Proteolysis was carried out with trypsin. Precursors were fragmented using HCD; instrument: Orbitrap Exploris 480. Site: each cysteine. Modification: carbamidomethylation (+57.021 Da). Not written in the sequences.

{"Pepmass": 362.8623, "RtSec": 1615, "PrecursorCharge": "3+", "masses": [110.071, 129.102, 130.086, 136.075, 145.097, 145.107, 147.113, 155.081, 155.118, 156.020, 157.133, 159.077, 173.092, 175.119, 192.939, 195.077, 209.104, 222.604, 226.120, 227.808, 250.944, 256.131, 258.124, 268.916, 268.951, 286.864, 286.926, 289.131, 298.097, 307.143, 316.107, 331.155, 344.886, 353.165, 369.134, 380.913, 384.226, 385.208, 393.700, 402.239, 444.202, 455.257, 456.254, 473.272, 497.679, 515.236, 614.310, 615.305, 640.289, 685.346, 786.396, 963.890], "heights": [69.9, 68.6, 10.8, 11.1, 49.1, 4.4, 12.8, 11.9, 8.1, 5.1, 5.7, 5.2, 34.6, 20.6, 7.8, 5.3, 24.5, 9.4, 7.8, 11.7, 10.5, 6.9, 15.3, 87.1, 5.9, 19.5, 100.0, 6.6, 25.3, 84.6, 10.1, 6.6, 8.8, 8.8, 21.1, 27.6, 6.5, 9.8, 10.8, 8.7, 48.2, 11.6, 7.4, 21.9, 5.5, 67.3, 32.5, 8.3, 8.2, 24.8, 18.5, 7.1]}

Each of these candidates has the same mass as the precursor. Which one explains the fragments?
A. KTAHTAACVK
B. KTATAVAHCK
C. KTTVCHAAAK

Best fit: B
Ion types: b and y; matched: 3 for A, 12 for B and 2 for C.

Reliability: confident, 99%
Labelled peaks:
immonium H: 110.07
y1-18: 129.10
y1-17: 130.09
internal TA-28: 145.10
y1: 147.11
internal TA-18: 155.08
internal TA: 173.09
internal AH: 209.10
y3^2+: 222.60
y4^2+: 258.12
y2-18: 289.13
internal HC: 298.10
y2: 307.14
internal AHC: 369.13
b4-18: 384.23
b4-17: 385.21
y7^2+: 393.70
b4: 402.24
y3: 444.20
b5-18: 455.26
b5: 473.27
y4: 515.24
y5: 614.31
y6: 685.35
y7: 786.40